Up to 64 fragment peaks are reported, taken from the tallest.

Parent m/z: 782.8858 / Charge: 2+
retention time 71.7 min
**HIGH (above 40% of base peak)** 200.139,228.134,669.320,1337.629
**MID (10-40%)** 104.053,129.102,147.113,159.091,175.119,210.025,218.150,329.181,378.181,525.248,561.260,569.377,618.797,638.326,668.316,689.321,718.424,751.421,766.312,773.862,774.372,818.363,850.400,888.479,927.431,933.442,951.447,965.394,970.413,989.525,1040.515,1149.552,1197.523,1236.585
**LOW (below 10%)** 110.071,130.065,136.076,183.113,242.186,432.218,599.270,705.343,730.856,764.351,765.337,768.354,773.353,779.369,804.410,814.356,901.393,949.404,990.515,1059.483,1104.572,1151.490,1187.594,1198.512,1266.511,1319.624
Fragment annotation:
mz,ion
147.113,y1
218.150,y2
378.181,y3
525.248,y4
638.326,y5
751.421,y6
888.479,y7
989.525,y8
1149.552,y9
1236.585,y10
618.797,y10++
1337.629,y11
669.320,y11++
228.134,b2
329.181,b3
814.356,b7
927.431,b8
1040.515,b9
1187.594,b10
129.102,y1-H2O
1319.624,y11-H2O
200.139,a2
774.372,precursor-NH3++
110.071,imm H
Leading candidate: NITSC(cam)THLLFC(cam)AK (firm)
Calculated mass: 1563.7538 Da
Share of listed intensity explained: 55%
Backbone bonds with an ion: 11 of 12
Residues whose order the peaks leave open: N1-I2
Further peaks fit a co-eluting peptide: IGEVHDGAATMDWM(ox)EQEQER (3+), giving y1 175.119, y3 432.218, y4 561.260, y5 689.321, b8 779.369, y6 818.363, b9 850.400, b10 951.447, y7 965.394, b12 1197.523, y9 1266.511

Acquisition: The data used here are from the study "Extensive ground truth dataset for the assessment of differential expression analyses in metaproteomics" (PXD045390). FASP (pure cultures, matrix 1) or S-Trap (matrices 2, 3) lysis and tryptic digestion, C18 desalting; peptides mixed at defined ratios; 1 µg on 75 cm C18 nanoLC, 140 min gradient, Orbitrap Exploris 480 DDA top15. Enzyme: trypsin. For these measurements the instrument was Orbitrap Exploris 480 and fragmentation was done by HCD.